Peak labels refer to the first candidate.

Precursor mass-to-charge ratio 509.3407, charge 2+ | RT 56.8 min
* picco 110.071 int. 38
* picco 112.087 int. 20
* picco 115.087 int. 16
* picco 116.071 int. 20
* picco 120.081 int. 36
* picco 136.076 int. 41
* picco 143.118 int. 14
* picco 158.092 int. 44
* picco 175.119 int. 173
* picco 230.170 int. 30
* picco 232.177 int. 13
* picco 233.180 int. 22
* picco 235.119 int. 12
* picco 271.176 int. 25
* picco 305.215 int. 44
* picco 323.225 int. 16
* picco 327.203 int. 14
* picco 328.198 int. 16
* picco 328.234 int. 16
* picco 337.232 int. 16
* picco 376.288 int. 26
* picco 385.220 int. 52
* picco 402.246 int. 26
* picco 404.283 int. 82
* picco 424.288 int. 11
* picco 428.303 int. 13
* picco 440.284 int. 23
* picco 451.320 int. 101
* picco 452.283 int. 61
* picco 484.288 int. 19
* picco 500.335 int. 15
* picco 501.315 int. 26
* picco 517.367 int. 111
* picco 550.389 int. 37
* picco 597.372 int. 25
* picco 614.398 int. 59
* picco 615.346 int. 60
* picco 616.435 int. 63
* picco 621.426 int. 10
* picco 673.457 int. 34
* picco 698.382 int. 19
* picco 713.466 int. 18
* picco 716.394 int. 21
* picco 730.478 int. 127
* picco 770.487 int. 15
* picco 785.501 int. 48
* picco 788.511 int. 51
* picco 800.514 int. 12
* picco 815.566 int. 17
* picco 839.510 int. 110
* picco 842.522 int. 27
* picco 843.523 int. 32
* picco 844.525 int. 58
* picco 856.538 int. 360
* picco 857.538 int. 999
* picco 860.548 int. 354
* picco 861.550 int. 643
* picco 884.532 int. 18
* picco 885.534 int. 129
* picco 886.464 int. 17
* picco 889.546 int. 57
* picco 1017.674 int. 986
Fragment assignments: parent (1017.674); y1 (175.119); b5 (730.478); b2 (517.367); b1 (404.283); b3 (616.435); y6 (614.398); y4-NH3 (385.220); tag ion (305.215); y1-NH3 (158.092); b4 (673.457); y5 (501.315); a1 (376.288); y4 (402.246); y2-NH3 (271.176); y6-NH3 (597.372); imm(R-NH3) (112.087); y5-NH3 (484.288); y3-NH3 (328.198); parent-H2O^2 (500.335)
Suggested sequence: [TMTpro]-VLVGGLR (0.99)
Modified residues: a TMTpro tag on the N-terminus
Elemental formula: C40[13C]7H85N11[15N]2O11
Monoisotopic mass: 1016.6667 Da
Precursor mass error: +0.1 ppm
Intensity explained: 35%
Taxon: Rattus norvegicus
Measured neutral mass: 1016.667 Da
Order not fixed by the main ion series: none

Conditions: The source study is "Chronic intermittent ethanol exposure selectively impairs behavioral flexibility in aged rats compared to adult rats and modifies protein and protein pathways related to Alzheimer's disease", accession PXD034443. Species of origin: Rattus norvegicus. Conditions of this sample: material: hippocampus; time: aged (70 weeks old at start); tmt mix: ethanol gavage and water gavage rats; fraction: 5. The proteins were cleaved with trypsin. MS instrument: Q Exactive HF.